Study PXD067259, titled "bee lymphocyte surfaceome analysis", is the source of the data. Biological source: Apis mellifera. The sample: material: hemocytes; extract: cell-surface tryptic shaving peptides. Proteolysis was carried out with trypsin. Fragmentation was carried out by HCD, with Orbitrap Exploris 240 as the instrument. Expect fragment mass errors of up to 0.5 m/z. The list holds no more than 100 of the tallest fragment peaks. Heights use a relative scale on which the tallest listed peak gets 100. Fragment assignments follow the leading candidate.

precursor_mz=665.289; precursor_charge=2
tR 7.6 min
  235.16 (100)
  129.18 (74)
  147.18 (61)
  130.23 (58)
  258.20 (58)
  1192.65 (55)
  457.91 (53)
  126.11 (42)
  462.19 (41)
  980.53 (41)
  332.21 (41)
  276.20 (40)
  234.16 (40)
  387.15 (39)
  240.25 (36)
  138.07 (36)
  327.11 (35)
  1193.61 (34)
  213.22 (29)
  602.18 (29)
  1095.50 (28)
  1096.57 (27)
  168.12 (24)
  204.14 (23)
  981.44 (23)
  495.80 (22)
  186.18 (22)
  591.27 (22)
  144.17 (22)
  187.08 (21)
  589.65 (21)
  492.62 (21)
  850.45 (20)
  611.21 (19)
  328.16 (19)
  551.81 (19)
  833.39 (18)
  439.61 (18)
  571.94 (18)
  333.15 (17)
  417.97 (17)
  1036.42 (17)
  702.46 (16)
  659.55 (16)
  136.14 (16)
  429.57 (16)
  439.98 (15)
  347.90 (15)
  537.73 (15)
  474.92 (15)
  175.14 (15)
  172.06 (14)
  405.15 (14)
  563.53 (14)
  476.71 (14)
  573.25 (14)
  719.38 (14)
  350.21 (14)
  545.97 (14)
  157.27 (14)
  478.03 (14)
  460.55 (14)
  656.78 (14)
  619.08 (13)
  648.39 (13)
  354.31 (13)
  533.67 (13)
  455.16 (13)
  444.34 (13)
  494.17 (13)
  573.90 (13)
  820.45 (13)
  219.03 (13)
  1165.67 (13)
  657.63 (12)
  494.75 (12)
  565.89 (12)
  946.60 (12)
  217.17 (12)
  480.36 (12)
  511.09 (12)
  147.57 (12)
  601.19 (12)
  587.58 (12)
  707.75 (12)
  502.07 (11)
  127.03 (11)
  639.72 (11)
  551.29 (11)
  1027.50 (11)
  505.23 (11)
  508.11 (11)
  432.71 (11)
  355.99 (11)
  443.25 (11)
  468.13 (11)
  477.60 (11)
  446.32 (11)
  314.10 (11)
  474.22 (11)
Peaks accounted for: y1 (147.18); y2 (276.20); y3 (405.15); y4 (462.19); y5 (591.27); y6 (719.38); y8 (980.53); y9 (1095.50); y10 (1192.65); b2 (235.16); b3 (350.21); b5 (611.21); y1-H2O (129.18); y2-H2O (258.20); y5-H2O (573.25); b2-H2O (217.17); b3-H2O (332.21); b7-H2O (850.45); b9-H2O (1036.42); y8+i (981.44); y10+i (1193.61)
Call: HPDNFQEGEEK
Confidence: confident
Formula: C56H80N16O22
Calculated monoisotopic mass: 1328.5633 Da
Explained intensity: 35%
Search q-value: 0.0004
Organism: Apis mellifera
Precursor neutral mass: 1328.563 Da
Peptide ends: one end was not made by the enzyme
Order not fixed by the main ion series: N4-F5